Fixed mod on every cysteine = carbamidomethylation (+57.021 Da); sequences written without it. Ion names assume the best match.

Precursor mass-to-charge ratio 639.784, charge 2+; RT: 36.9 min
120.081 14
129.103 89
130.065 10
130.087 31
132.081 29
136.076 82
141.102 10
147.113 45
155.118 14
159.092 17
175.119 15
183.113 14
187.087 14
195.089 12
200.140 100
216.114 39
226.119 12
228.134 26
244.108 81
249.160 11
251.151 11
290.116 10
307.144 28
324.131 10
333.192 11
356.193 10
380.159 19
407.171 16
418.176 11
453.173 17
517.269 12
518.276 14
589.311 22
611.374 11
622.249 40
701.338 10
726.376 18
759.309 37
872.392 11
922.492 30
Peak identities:
y1-18: 129.103
y1-17: 130.087
imm. Y: 136.076
y1: 147.113
imm. W: 159.092
int(HG): 195.089
a2: 216.114
b2: 244.108
int(IH): 251.151
y2-17: 290.116
y2: 307.144
int(HGE): 324.131
y6(2+): 380.159
b3: 407.171
y3-18: 418.176
int(HGEE): 453.173
y5: 622.249
y6: 759.309
y7: 872.392
Likeliest peptide: GWYIHGEECK
Reliability: near certain, 99%
Mods: only the fixed ones; Molecular formula: C57H79N15O17S; Bonds covered: 6 of 9; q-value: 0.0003; Protein match: Aminotransferase, DegT/DnrJ/EryC1/StrS family (TDE_1426, Q73MT1); Protein positions: 30-39; Species: Treponema denticola; Residues whose order the peaks leave open: G1-W2, G6-E8

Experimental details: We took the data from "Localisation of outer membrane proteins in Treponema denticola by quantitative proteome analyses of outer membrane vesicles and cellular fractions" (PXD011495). The sample was prepared from Treponema denticola ATCC 35405. Label-free proteomics of Treponema denticola outer membrane vesicles and cellular fractions to localise outer membrane proteins and lipoproteins. Whole cell samples are compared with other fractions across replicates. Experimental condition: strain: ATCC 35405. The enzyme used for digestion was trypsin. The instrument in this experiment was Q Exactive; ions were fragmented by HCD.